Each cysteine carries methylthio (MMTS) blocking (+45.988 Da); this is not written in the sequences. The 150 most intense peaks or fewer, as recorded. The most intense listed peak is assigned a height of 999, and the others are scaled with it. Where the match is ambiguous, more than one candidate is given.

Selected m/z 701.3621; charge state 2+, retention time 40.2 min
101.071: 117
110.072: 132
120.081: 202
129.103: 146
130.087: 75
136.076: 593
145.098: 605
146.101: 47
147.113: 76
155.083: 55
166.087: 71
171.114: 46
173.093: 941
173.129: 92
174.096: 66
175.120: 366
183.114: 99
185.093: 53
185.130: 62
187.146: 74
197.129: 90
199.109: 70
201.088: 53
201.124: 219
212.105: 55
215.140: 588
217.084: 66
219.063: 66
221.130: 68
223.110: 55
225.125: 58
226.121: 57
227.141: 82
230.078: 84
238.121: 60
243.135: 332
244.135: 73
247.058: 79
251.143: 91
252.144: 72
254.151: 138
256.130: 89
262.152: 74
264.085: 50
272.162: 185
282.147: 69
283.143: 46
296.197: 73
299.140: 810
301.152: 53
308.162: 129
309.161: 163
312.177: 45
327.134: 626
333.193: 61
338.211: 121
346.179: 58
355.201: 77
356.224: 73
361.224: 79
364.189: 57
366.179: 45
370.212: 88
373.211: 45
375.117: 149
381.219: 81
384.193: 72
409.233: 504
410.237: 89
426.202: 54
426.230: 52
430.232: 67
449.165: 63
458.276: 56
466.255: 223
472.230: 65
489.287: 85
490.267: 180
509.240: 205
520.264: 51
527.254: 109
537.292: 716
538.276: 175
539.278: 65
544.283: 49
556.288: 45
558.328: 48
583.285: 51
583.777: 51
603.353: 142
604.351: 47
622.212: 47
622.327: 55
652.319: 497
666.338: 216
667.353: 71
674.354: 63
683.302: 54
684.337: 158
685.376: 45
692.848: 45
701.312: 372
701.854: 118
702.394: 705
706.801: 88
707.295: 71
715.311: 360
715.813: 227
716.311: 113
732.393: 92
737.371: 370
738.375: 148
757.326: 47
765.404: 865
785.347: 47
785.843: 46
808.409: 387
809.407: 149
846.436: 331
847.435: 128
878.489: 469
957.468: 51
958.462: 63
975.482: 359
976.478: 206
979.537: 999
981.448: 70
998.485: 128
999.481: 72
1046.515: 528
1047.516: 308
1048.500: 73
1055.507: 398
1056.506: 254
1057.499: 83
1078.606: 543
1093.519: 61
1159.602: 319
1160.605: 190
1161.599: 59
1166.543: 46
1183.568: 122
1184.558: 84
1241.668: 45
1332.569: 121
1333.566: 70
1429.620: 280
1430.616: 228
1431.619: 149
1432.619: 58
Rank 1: EILAENEIEVSR, high, 99%
Monoisotopic mass: 1400.7147 Da | Mass error: -3.6 ppm | Matched intensity: 19% | Taxon: Saccharomyces cerevisiae | Measured neutral mass: 1400.710 Da
Assignments: 175.120 [y1]; 262.152 [y2]; 361.224 [y3]; 490.267 [y4]; 603.353 [y5]; 732.393 [y6]; 846.436 [y7]; 975.482 [y8]; 1046.515 [y9]; 1159.602 [y10]; 243.135 [b2]; 356.224 [b3]; 957.468 [y8-H2O]; 958.462 [y8-NH3]; 225.125 [b2-H2O]; 338.211 [b3-H2O]; 215.140 [a2]; 692.848 [precursor-NH3^2]; 604.351 [y5 M+1]; 847.435 [y7 M+1]; 976.478 [y8 M+1]; 1047.516 [y9 M+1]; 1160.605 [y10 M+1]; 1161.599 [y10 M+2]

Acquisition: The sample was obtained from Saccharomyces cerevisiae. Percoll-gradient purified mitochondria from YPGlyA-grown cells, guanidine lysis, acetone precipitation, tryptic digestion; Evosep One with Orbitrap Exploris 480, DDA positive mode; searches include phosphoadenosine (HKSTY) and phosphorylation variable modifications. Sample details: material: mitochondria; method: Orbitrap Exploris 480, DDA positive mode. Digestion protease: trypsin.